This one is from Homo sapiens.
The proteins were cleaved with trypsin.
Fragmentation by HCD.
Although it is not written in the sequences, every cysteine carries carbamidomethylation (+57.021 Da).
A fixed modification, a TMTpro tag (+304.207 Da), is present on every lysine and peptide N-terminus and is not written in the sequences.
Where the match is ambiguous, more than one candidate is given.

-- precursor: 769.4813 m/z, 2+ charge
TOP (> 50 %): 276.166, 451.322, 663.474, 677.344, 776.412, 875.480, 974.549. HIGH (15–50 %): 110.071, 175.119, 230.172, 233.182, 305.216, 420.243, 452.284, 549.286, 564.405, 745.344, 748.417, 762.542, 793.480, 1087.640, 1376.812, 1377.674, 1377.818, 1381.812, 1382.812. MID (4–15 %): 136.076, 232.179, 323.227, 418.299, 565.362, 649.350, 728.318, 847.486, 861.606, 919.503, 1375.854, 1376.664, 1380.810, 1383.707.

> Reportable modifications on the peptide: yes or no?
None.

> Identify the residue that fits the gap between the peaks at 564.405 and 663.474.
The match is valine (V): gap 99.069, residue mass 99.068.

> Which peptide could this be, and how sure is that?
DEQVVVIK (prob. 90%)

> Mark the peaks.
whole tag 305.216
b(1) 420.243
y(1) 451.322
b(2) 549.286
y(2) 564.405
a(3) 649.350
y(3) 663.474
b(3) 677.344
a(4) 748.417
y(4) 762.542
b(4) 776.412
a(5) 847.486
y(5) 861.606
b(5) 875.480
b(6) 974.549
b(7) 1087.640

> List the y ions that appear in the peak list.
y1, y2, y3, y4 and y5.

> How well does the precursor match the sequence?
Since the calculated m/z is 769.4759, the error works out to +7.0 ppm.